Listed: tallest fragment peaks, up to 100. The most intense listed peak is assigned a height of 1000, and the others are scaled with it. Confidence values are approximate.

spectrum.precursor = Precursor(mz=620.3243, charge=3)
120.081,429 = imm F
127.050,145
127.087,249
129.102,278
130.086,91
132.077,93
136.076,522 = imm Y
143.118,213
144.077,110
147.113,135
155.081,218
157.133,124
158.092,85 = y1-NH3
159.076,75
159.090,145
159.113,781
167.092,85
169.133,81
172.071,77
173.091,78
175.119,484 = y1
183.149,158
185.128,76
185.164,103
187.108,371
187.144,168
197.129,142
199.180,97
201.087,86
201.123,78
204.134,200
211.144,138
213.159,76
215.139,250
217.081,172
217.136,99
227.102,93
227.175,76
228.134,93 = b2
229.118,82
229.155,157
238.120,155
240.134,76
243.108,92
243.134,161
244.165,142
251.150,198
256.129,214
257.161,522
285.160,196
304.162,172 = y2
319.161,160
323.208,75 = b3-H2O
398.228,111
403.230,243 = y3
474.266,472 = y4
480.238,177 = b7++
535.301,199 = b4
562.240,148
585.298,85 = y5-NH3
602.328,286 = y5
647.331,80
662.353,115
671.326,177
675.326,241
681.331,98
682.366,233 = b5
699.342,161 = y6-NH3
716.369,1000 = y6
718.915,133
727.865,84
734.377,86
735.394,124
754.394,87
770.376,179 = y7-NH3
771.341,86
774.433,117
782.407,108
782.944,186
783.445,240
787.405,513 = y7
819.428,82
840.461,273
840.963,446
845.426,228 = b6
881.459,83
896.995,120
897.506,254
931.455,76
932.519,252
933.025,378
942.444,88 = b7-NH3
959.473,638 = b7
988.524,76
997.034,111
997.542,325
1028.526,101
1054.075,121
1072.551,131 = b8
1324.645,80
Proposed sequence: NIIH(+57.02)FYNLANQAVER, 55% or (+57.02)-NIIHFYNLANQAVER, 30%

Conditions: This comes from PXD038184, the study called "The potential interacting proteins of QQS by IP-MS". Organism(s): Arabidopsis thaliana. Sample details: material: anthers; time: flower stage 12-15; extract: immunoprecipitate. Digest: trypsin. The instrument was LTQ, and the fragmentation method was HCD.